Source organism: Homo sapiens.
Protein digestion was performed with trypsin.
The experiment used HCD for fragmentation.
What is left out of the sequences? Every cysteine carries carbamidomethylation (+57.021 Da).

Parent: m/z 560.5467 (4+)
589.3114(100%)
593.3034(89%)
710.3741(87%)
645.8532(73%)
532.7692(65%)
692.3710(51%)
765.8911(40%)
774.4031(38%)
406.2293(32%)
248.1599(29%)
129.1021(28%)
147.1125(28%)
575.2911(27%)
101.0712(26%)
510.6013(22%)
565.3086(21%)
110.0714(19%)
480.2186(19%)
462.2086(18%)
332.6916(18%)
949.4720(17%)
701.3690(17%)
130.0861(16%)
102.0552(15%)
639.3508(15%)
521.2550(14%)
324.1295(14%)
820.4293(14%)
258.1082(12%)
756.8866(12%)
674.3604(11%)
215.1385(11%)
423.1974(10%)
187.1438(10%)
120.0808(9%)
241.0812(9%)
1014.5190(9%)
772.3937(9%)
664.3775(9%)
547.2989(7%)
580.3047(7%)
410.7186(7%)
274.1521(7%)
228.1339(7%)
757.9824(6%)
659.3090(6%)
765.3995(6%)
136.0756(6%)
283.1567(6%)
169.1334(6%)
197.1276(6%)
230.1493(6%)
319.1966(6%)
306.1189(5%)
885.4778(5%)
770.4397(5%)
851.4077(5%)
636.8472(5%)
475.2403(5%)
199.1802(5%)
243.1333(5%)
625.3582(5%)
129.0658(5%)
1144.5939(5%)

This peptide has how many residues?
It has 22 residues.

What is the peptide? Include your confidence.
EGHVGLVQELLGRGSSVDSATK (0.99)

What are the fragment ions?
{"y(12)²⁺": 589.3114, "b(6)": 593.3034, "y(14)²⁺": 710.3741, "y(13)²⁺": 645.8532, "y(11)²⁺": 532.7692, "b(7)": 692.3710, "y(15)-NH3²⁺": 765.8911, "y(15)²⁺": 774.4031, "y(4)": 406.2293, "y(2)": 248.1599, "y(1)-H2O": 129.1021, "y(1)": 147.1125, "b(6)-H2O": 575.2911, "imm. Q": 101.0712, "a(6)": 565.3086, "imm. H": 110.0714, "b(5)": 480.2186, "b(5)-H2O": 462.2086, "b(9)": 949.4720, "y(14)-H2O²⁺": 701.3690, "y(1)-NH3": 130.0861, "a(1)": 102.0552, "y(19)³⁺": 639.3508, "y(5)": 521.2550, "b(3)": 324.1295, "b(8)": 820.4293, "int. QE": 258.1082, "b(7)-H2O": 674.3604, "int. EL-CO": 215.1385, "b(4)": 423.1974, "a(7)": 664.3775, "y(12)-H2O²⁺": 580.3047, "b(8)²⁺": 410.7186, "int. VQ": 228.1339, "y(15)-H2O²⁺": 765.3995, "y(2)-H2O": 230.1493, "y(3)": 319.1966, "b(3)-H2O": 306.1189, "y(9)": 851.4077, "y(13)-H2O²⁺": 636.8472, "b(9)²⁺": 475.2403, "int. EL": 243.1333}

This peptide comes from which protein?
Ankyrin-2 (ANK2, Q01484), residues 74 to 95.

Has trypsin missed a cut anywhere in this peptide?
1 altogether: after R13.

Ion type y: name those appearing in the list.
y1, y2, y3, y4, y5, y9, y11, y12, y13, y14, y15 and y19.

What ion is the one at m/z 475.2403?
What appears at m/z 475.2403 is b(9)²⁺, namely the first 9 residues (EGHVGLVQE), charge 2+.